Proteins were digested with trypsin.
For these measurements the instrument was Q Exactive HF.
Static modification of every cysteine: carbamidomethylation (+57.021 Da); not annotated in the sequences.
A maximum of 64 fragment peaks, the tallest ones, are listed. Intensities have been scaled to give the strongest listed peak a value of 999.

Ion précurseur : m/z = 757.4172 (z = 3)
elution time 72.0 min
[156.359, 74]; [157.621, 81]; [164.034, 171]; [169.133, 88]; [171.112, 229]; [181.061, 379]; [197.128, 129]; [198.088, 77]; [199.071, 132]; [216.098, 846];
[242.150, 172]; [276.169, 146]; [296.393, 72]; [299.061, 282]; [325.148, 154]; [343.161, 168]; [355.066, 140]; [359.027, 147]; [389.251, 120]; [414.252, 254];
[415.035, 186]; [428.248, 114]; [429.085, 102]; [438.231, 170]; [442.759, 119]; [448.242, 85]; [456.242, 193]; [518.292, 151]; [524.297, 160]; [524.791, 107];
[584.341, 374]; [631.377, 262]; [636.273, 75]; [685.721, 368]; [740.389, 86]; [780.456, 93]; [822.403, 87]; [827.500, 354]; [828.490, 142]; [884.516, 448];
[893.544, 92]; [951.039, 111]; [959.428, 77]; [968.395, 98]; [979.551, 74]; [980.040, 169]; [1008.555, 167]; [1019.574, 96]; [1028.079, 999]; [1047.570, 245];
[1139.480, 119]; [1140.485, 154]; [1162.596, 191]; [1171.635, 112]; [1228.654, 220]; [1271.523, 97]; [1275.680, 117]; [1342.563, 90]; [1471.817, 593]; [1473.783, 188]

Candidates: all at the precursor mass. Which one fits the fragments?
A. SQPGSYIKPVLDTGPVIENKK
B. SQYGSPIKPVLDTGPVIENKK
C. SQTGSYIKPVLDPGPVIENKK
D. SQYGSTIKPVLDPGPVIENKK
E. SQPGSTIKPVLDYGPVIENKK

Candidate E.

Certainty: 99%
Peak annotations:
m/z 169.133: int PV-CO
m/z 197.128: int PV
m/z 198.088: b2-H2O+
m/z 199.071: b2-NH3+
m/z 216.098: b2+
m/z 343.161: int PGST
m/z 389.251: y3+
m/z 414.252: y7++
m/z 442.759: y8++
m/z 456.242: int VIEN
m/z 518.292: y4+
m/z 524.297: y9++
m/z 584.341: int PGSTIK
m/z 631.377: y5+
m/z 685.721: y19+++
m/z 827.500: y7+
m/z 884.516: y8+
m/z 951.039: y17++
m/z 979.551: y18++
m/z 1019.574: y19-NH3++
m/z 1028.079: y19++
m/z 1047.570: y9+
m/z 1162.596: y10+
m/z 1275.680: y11+
m/z 1471.817: y13+